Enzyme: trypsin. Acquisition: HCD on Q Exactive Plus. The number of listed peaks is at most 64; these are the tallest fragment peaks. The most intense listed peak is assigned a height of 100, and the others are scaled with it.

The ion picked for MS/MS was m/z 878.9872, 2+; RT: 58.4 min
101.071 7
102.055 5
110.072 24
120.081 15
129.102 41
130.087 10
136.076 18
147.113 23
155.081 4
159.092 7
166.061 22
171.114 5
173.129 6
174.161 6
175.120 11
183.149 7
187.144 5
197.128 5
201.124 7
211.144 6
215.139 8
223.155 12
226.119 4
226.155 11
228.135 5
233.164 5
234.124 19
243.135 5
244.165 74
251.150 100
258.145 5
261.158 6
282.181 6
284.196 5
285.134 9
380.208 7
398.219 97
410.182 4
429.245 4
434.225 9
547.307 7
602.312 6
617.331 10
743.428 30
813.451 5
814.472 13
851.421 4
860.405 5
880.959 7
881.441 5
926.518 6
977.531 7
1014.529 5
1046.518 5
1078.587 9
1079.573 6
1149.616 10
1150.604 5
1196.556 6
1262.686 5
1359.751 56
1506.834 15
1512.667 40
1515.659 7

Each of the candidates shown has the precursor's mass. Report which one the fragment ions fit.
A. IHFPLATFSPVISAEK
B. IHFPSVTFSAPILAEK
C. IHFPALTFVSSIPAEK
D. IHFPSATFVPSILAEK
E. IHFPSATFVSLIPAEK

A, that is, IHFPLATFSPVISAEK. Ion types: b and y; matched: 11 for A, 6 for B, 8 for C, 6 for D and 6 for E.

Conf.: very strong
Labelled peaks:
ion	m/z
b2	251.150
b3	398.219
y13	1359.751
y1-H2O	129.102
y7	743.428
immonium H	110.072
y1	147.113
y14	1506.834
immonium F	120.081
a2	223.155
internal PLATFS	617.331
y1-NH3	130.087
y11	1149.616
y4	434.225
internal HF	285.134
y10	1078.587
y9	977.531
internal IS	201.124
internal PL-CO	183.149
b3-H2O	380.208
y5	547.307
internal PLA	282.181
internal PL	211.144
internal IS-CO	173.129
immonium E	102.055
internal PV	197.128
y2-H2O	258.145